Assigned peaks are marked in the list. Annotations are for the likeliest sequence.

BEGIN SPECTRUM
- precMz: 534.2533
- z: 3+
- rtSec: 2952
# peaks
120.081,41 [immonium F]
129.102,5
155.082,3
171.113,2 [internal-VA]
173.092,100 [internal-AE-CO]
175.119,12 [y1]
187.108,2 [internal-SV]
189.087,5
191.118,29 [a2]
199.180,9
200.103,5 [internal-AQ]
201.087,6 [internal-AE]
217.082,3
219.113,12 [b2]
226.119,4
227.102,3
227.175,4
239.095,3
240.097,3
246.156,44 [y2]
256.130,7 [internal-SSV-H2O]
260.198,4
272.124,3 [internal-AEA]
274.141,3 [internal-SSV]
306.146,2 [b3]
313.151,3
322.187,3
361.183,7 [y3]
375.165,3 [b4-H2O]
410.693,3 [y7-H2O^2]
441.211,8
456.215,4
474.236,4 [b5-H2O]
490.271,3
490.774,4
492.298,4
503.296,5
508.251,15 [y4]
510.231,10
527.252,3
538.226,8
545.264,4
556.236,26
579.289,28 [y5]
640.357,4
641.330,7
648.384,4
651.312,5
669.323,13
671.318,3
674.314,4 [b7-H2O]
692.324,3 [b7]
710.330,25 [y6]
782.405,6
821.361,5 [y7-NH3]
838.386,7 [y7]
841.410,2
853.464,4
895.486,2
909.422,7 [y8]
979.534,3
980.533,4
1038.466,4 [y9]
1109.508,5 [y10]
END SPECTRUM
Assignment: AFSSVAEAQMAFDAR
Confidence: very strong
Modified residues: none | Molecular formula: C69H105N19O23S | Monoisotopic mass: 1599.7351 Da | Backbone bonds with an ion: 12 of 14 | Measured neutral mass: 1599.738 Da | Residues the ladder does not order: A1-F2, S4-V5

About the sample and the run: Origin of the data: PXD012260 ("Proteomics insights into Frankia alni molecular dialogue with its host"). Sample origin: Frankia alni ACN14a. Recorded for this sample: strain: ACN14a. The proteins underwent trypsin digestion. What were the spectra measured on? Q Exactive.